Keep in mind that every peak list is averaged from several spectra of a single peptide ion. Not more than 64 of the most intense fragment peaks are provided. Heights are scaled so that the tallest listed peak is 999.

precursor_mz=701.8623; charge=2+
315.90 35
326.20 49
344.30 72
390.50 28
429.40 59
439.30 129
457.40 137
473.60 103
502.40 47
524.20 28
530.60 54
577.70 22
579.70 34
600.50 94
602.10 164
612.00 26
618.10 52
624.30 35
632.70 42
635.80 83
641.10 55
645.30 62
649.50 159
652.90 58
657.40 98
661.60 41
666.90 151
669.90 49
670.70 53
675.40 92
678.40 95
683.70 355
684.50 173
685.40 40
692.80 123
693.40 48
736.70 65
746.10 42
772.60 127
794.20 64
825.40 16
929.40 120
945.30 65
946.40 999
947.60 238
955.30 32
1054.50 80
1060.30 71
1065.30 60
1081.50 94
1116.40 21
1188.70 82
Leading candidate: LTELPAEATNSTR (99%)
PTMs: none
Chemical formula: C58H99N17O23
Monoisotopic mass: 1401.7100 Da
Explained intensity: 41%
Cleavages seen: 5 of 12
Species: Schizosaccharomyces pombe
Order not fixed by the main ion series: L1-T2, P5-E7, T9-R13
Ion assignments: 649.50 y6; 946.40 y9; 530.60 y10²⁺; 1188.70 y11; 344.30 b3; 457.40 b4; 825.40 b8; 326.20 b3-H2O; 439.30 b4-H2O; 429.40 a4; 692.80 precursor-H2O²⁺; 947.60 y9 iso1

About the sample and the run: Organism of origin: Schizosaccharomyces pombe. The fragmentation method was CID. Low-resolution MS/MS; allow 0.5 m/z on fragment masses.